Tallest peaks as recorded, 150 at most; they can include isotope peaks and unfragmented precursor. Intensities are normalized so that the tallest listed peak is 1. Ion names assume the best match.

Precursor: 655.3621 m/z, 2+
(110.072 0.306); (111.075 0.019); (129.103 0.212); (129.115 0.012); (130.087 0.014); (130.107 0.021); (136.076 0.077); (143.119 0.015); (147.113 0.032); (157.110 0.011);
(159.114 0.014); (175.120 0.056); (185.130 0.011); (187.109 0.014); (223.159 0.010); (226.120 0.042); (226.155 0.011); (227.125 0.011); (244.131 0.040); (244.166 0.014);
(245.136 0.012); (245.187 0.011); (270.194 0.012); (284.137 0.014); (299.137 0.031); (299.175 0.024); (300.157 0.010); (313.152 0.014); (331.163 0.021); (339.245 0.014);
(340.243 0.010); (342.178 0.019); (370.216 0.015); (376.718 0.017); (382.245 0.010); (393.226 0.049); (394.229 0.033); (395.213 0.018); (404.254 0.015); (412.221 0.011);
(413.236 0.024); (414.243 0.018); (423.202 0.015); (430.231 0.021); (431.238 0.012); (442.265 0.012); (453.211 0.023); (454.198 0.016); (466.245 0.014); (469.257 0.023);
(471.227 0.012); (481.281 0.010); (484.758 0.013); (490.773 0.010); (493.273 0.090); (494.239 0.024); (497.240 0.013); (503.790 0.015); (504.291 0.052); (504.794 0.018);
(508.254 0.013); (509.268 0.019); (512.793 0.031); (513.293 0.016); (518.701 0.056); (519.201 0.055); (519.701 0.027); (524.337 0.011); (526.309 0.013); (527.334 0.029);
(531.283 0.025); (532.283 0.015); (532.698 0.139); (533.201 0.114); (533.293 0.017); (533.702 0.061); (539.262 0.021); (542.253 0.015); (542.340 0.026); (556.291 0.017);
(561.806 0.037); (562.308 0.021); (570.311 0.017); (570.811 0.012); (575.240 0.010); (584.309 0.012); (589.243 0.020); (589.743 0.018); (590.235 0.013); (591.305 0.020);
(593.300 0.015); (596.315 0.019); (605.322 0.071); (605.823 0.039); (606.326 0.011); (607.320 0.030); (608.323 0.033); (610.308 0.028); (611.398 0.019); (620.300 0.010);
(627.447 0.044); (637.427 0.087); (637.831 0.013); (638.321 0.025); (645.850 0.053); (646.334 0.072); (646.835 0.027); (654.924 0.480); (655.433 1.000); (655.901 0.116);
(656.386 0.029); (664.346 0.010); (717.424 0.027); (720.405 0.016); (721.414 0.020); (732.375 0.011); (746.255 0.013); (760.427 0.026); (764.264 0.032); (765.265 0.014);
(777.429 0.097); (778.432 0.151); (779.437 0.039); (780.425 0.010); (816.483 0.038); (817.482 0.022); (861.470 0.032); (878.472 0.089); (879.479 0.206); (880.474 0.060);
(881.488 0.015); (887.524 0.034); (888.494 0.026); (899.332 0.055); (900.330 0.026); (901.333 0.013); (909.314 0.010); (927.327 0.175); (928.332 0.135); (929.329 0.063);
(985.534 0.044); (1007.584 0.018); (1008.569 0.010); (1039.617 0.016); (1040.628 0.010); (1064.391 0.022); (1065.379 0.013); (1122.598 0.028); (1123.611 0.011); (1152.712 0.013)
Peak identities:
| m/z | ion |
|---|---|
| 110.07 | immonium H |
| 129.10 | y1-H2O+ |
| 777.43 | b8+ |
| 646.33 | b7-H2O+ |
| 504.29 | y10-NH3++ |
| 816.48 | y8+ |
| 561.81 | y11-NH3++ |
| 887.52 | y9+ |
| 147.11 | y1+ |
| 512.79 | y10++ |
| 1122.60 | y11-NH3+ |
| 717.42 | y7+ |
| 494.24 | b5+ |
| 817.48 | y8+ 13C |
| 562.31 | y11-NH3++ 13C |
| 130.11 | y1-H2O+ 13C |
| 111.08 | immonium H 13C |
| 504.79 | y10-NH3++ 13C |
| 533.29 | y5+ |
| 570.31 | y11++ |
| 513.29 | y10++ 13C |
| 404.25 | y4+ |
| 593.30 | b6+ |
| 143.12 | a2+ |
| 423.20 | b4+ |
| 503.79 | y10-H2O++ |
| 466.25 | a5+ |
| 130.09 | y1-NH3+ |
| 570.81 | y11++ 13C |
| 1123.61 | y11-NH3+ 13C |
| 300.16 | int LEG |
| 664.35 | b7+ |
ID: GLDHAVALEGSLK
Assignment confidence: 0.99
Molecular formula: C57H96N16O19; Error: +4.5 ppm; Share of listed intensity explained: 20%; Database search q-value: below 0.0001; Neutral mass: 1308.710 Da

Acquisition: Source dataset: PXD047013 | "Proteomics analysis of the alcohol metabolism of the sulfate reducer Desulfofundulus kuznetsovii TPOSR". The specimen is from Desulfofundulus sp. TPOSR. Sample details: strain: TPOSR (DSM 110707); genome: GCF_011393055.1; material: cells; treatment: lactate (20 mM) as electron donor; time: mid-exponential phase. The proteins were cleaved with trypsin. Note that the data were acquired on Orbitrap Exploris 480 with HCD fragmentation.